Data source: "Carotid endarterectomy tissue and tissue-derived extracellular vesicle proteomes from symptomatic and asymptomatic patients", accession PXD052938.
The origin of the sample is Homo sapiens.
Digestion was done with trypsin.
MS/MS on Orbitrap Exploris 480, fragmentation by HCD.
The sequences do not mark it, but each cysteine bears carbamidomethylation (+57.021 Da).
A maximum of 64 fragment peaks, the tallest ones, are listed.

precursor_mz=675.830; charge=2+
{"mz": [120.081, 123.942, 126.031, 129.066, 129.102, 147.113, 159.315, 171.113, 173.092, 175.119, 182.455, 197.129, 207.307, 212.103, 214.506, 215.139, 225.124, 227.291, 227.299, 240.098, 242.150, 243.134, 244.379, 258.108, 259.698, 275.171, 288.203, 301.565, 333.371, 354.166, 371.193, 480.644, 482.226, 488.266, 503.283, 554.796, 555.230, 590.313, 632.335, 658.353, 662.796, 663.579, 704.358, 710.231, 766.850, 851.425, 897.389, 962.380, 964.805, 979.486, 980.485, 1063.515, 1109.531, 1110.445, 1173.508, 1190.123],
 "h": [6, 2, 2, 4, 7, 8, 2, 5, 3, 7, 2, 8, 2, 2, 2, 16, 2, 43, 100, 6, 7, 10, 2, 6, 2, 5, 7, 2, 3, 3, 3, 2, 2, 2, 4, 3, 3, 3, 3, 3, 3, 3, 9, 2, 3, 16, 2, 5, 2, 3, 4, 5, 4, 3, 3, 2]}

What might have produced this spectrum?
ELEQFNSDIQK, 99%

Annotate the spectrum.
y1 at 147.113; y2 at 275.171; y4 at 503.283; y5 at 590.313; y6 at 704.358; y7 at 851.425; y8 at 979.486; b2 at 243.134; y1-H2O at 129.102; b2-H2O at 225.124; b3-H2O at 354.166; b4-H2O at 482.226; a2 at 215.139; LEQ internal at 371.193; Imm-F at 120.081; y8 M+1 at 980.485

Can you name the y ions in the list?
y1, y2, y4, y5, y6, y7 and y8.